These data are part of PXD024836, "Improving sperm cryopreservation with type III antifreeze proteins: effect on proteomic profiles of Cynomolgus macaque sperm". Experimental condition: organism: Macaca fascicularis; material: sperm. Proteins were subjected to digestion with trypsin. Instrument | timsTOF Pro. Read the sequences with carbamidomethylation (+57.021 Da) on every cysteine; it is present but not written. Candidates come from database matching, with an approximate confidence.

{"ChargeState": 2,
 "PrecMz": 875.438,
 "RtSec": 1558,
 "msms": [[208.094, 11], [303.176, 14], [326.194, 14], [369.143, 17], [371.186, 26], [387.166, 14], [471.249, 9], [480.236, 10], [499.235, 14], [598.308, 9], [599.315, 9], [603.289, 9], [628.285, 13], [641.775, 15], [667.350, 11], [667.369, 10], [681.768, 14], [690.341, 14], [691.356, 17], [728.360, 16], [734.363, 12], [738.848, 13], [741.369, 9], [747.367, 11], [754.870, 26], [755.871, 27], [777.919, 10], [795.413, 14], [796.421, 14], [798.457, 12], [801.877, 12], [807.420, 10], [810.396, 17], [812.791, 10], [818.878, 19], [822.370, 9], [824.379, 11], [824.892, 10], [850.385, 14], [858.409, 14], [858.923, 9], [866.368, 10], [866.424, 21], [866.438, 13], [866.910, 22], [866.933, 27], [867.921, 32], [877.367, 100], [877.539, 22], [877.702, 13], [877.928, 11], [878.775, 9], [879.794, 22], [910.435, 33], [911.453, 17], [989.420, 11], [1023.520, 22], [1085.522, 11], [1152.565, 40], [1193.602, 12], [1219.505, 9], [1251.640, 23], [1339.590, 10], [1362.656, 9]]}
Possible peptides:
1. LQEQVELDQNHLQR (prob. 0.99)
Mods: none; Calculated monoisotopic mass: 1748.8806 Da; Cleavages seen: 9 of 13; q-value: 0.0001; Neutral mass: 1748.861 Da; Stretches of unproven order: L1-Q2, N10-L12, Q13-R14
What each peak is:
mz,ion
303.176,y2
667.369,y5
795.413,y6
910.435,y7
1023.520,y8
1152.565,y9
1251.640,y10
690.341,y11++
754.870,y12++
371.186,b3
499.235,b4
598.308,b5
1362.656,y11-NH3
810.396,y13-NH3++
471.249,a4
866.438,prec-H2O++
866.933,prec-NH3++
796.421,y6 isotope